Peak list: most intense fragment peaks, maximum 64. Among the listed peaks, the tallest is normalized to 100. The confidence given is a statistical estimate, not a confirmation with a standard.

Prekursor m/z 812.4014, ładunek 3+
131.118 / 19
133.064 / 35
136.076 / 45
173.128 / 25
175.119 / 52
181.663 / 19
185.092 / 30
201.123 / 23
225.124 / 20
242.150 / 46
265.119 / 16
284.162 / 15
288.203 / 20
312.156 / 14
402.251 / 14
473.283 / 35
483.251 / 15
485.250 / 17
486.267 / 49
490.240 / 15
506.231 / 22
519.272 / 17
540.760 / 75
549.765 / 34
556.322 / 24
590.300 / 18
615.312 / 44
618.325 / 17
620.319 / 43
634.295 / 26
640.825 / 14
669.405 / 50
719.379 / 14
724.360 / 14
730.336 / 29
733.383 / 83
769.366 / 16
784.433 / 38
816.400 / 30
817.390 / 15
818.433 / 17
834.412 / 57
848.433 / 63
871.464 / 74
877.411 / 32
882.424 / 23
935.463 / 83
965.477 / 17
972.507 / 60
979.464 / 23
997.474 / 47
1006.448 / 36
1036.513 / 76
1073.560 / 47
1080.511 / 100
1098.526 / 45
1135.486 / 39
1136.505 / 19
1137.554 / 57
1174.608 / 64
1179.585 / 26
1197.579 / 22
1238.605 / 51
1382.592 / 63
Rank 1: DPVGHQVTYTVTTTSDLM[Oxidation]ANIR
P(correct): 99%
Mods: oxidation on M18 | Formula: C103H167N29O37S | Calculated mass: 2434.1798 Da | Intensity explained: 69% | Bonds covered: 15 of 21 | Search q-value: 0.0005 | Protein: Uncharacterized protein Rv2576c (Rv2576c, P9WL83) | Organism: Mycobacterium tuberculosis | Neutral mass: 2434.182 Da
Assignments:
  136.076 Imm-Y
  173.128 internal VT-CO
  175.119 y1
  185.092 a2
  201.123 internal VT
  265.119 internal TY
  284.162 a3
  288.203 y2
  312.156 b3
  473.283 y4
  490.240 b9-H2O 2+
  506.231 b5
  519.272 internal PVGHQ
  540.760 b10-H2O 2+
  549.765 b10 2+
  556.322 y5-CH4SO
  590.300 b11-H2O 2+
  620.319 y5
  634.295 b6
  669.405 y6-CH4SO
  784.433 y7-CH4SO
  816.400 b8-H2O
  817.390 b8-NH3
  834.412 b8
  848.433 y7
  871.464 y8-CH4SO
  935.463 y8
  965.477 y17 2+
  972.507 y9-CH4SO
  979.464 b9-H2O
  997.474 b9
  1036.513 y9
  1073.560 y10-CH4SO
  1080.511 b10-H2O
  1098.526 b10
  1137.554 y10
  1174.608 y11-CH4SO
  1179.585 b11-H2O
  1238.605 y11

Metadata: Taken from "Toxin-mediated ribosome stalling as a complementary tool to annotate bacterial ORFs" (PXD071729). The analysed material came from Mycobacterium tuberculosis H37Rv. Protease used: trypsin. The instrument was Orbitrap Eclipse.